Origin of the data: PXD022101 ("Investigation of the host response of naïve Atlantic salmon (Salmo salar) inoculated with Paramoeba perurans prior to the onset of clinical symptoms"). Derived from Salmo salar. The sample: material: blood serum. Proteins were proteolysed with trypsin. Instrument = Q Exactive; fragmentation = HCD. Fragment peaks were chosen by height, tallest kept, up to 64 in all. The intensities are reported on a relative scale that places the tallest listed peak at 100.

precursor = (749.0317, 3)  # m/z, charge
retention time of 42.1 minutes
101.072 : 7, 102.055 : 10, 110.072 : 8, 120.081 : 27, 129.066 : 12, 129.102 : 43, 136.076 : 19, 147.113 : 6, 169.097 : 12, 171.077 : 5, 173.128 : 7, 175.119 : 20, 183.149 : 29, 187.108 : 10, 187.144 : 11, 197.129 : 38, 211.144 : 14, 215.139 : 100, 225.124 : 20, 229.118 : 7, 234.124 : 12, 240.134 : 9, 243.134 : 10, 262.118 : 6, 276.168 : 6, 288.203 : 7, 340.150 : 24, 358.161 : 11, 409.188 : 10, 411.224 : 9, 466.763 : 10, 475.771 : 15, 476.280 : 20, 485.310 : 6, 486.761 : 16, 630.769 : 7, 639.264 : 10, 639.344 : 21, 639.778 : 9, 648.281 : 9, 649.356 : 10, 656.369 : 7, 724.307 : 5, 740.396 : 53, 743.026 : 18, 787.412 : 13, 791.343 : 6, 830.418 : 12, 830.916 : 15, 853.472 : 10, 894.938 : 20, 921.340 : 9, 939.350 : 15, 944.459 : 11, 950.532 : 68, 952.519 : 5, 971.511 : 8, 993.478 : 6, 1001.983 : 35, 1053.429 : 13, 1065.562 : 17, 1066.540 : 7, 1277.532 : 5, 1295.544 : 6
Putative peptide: EIDVESEDLKDPLTYSITR, carrying a sodium ion in place of a proton (+21.982 Da) at an undetermined site
Match probability: 0.90
Protein: Kininogen (LOC106584303, A0A1S3PBB7)
Protein positions: 153-171
Species: Salmo salar
Measured neutral mass: 2244.073 Da
Fragment ions: {"102.055": "a1", "136.076": "imm. Y", "175.119": "y1", "183.149": "int PL-CO", "211.144": "int PL", "215.139": "a2", "225.124": "b2-H2O", "229.118": "int ID", "243.134": "b2", "276.168": "y2", "340.150": "b3-H2O", "358.161": "b3", "466.763": "y8-H2O++", "475.771": "y8++", "476.280": "y4", "639.344": "y5", "639.778": "b11-NH3++", "648.281": "b11++", "740.396": "y6", "743.026": "p-H2O+++", "830.418": "y14++", "830.916": "y14++ iso1", "853.472": "y7", "894.938": "y15++", "921.340": "b8-H2O", "939.350": "b8", "944.459": "y16++", "950.532": "y8", "993.478": "y17-NH3++", "1001.983": "y17++", "1065.562": "y9", "1277.532": "b11-H2O", "1295.544": "b11"}